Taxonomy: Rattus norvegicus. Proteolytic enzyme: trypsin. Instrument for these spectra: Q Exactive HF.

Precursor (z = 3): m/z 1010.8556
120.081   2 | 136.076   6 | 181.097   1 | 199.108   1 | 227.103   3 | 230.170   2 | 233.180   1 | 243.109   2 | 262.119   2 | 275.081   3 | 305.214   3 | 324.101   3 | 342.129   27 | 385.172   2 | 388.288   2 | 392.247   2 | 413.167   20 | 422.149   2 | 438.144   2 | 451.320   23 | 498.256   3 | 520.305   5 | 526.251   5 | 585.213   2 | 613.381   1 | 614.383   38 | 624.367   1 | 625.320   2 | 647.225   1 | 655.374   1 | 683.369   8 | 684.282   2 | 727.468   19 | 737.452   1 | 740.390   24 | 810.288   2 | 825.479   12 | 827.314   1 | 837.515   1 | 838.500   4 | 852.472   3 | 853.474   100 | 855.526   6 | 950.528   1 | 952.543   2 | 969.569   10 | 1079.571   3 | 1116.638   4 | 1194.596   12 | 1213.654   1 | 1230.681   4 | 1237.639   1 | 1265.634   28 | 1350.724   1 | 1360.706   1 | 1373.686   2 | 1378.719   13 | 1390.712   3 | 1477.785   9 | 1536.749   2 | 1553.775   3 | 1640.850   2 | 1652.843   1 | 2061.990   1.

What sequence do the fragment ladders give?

Since the precursor at m/z 1010.8556 has charge 3+, its neutral mass is 3029.545 Da.

Take water plus a proton (19.018) as the start and read the y series from the C-terminus:
y1 451.320: +432.302 = K(+304.21)
y2 614.383: +163.063 = Y
y3 727.468: +113.085 = L/I
y4 855.526: +128.058 = Q
y5 969.569: +114.043 = N
y6 1116.638: +147.069 = F
y7 1230.681: +114.043 = N
y8 1390.712: +160.031 = C(+57.02)
y9 1553.775: +163.063 = Y
y10 1652.843: +99.068 = V
The whole peptide (MH+) lies 1377.71 above the last y ion, matching a gap (residues unknown)

The b ladder begins at 1.007 (a proton) and is read from the N-terminus:
b1 392.247: +391.240 = S with the terminal +304.21
b2 520.305: +128.058 = Q
b3 683.369: +163.064 = Y
b4 740.390: +57.021 = G
b5 853.474: +113.084 = L/I
b6 950.528: +97.054 = P
b7 1079.571: +129.043 = E
b8 1194.596: +115.025 = D
b9 1265.634: +71.038 = A
b10 1378.719: +113.085 = L/I
b11 1477.785: +99.066 = V
b12 1640.850: +163.065 = Y
b(n) 2061.990: +421.140 = a gap (residues unknown)

Peptide matched to the spectrum: [TMTpro]-SQYGLPEDAIVYC[Carbamidomethyl]NFNQLYK[TMTpro], computed mass 3029.545 Da. The steps do not tell L from I, so the letters chosen there are not shown by the ladders.

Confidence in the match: 0.99
Assigned peaks: imm(F) = 120.081 | imm(Y) = 136.076 | int(PE-CO) = 199.108 | int(PE) = 227.103 | int(NQ) = 243.109 | int(NF) = 262.119 | int(C[Carbamidomethyl]N) = 275.081 | cleaved tag = 305.214 | int(YC[Carbamidomethyl]) = 324.101 | int(PED) = 342.129 | b_1 = 392.247 | int(PEDA) = 413.167 | int(C[Carbamidomethyl]NF) = 422.149 | int(YC[Carbamidomethyl]N) = 438.144 | y_1 = 451.320 | b_2 = 520.305 | int(PEDAI) = 526.251 | int(YC[Carbamidomethyl]NF) = 585.213 | y_2 = 614.383 | int(PEDAIV) = 625.320 | a_3 = 655.374 | b_3 = 683.369 | y_3 = 727.468 | b_4 = 740.390 | a_5 = 825.479 | y_4-H2O = 837.515 | y_4-NH3 = 838.500 | b_5 = 853.474 | y_4 = 855.526 | b_6 = 950.528 | y_5-NH3 = 952.543 | y_5 = 969.569 | b_7 = 1079.571 | y_6 = 1116.638 | b_8 = 1194.596 | y_7-NH3 = 1213.654 | y_7 = 1230.681 | a_9 = 1237.639 | b_9 = 1265.634 | a_10 = 1350.724 | b_10-H2O = 1360.706 | y_8-NH3 = 1373.686 | b_10 = 1378.719 | y_8 = 1390.712 | b_11 = 1477.785 | y_9-NH3 = 1536.749 | y_9 = 1553.775 | b_12 = 1640.850 | y_10 = 1652.843 | b_15 = 2061.990